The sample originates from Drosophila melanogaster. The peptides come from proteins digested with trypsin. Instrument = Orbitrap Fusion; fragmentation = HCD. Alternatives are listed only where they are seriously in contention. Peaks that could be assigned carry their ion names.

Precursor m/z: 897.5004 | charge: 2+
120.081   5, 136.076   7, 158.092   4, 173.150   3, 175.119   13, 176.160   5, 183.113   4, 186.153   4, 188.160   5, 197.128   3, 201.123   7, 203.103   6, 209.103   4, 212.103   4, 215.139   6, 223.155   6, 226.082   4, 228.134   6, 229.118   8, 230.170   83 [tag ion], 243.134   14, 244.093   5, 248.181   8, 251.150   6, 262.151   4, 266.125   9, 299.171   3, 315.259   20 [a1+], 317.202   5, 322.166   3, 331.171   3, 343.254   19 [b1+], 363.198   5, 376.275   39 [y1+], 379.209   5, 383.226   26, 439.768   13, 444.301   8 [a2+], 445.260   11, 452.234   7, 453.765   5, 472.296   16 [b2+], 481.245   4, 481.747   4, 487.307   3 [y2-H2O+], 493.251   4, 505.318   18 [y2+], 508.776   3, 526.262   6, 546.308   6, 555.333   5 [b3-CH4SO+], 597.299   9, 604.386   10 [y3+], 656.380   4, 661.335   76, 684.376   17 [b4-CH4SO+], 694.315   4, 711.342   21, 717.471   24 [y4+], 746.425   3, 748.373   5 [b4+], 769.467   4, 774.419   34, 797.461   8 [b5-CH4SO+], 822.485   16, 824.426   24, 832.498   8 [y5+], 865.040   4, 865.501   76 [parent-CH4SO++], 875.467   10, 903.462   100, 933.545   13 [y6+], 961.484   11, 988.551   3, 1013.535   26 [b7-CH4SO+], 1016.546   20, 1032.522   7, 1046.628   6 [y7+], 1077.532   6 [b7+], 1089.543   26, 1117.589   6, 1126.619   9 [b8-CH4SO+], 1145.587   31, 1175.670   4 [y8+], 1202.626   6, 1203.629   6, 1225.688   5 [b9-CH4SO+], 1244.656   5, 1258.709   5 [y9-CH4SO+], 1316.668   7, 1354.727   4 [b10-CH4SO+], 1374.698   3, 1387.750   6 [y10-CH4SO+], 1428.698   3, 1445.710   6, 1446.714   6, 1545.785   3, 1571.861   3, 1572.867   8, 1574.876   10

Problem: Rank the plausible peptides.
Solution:
1. [TMT6plex]-IEM[Oxidation]EITDLVEK[TMT6plex], 99%
Likely co-fragmented peptide: [TMT6plex]-SQTDLELEVENLGAHLNAYTSR [z=3] - 175.119 is y1+; 262.151 is y2+; 363.198 is y3+; 445.260 is b2+; 526.262 is y4+; 546.308 is b3+; 597.299 is y5+; 661.335 is b4+; 711.342 is y6+; 774.419 is b5+; 824.426 is y7+; 903.462 is b6+; 961.484 is y8+; 1016.546 is b7+; 1032.522 is y9+; 1089.543 is y10+; 1145.587 is b8+; 1202.626 is y11+; 1244.656 is b9+; 1316.668 is y12+; 1445.710 is y13+